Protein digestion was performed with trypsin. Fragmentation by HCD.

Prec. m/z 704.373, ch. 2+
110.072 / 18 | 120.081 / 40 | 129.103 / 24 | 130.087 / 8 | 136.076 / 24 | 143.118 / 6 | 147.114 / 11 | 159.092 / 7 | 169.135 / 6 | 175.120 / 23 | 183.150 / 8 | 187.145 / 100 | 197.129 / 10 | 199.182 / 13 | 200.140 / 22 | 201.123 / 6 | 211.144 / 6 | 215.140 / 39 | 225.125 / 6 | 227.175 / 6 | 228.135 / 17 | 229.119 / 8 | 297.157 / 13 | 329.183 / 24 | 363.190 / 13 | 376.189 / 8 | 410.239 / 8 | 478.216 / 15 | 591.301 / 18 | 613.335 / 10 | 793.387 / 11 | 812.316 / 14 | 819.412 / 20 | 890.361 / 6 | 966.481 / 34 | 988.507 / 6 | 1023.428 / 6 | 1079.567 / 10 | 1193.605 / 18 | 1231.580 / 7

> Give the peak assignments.
y1 +K	147.11
y3 +SE	363.19
y4 +D	478.22
y5 +L	591.30
y7 +DI	819.41
y8 +F	966.48
y9 +L	1079.57
y10 +N	1193.61
b2 +TL	215.14
b3 +N	329.18
y1-H2O	129.10
y1-NH3	130.09
b2-H2O	197.13
a2	187.15
int(IL-CO)	199.18
int(LN-CO)	200.14
int(DI-CO)	201.12
int(IL)	227.18
int(LN)	228.14
int(DI)	229.12
int(LFD)	376.19
imm F	120.08

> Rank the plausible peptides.
1. TLNLFDILDSEK (near certain)

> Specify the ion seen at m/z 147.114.
m/z 147.114 is y1: the last residue (K), charge 1+.

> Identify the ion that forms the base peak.
The annotation at m/z 187.145 is a2, which stands for the first 2 residues (TL), charge 1+, minus CO.

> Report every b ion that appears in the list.
b2 and b3.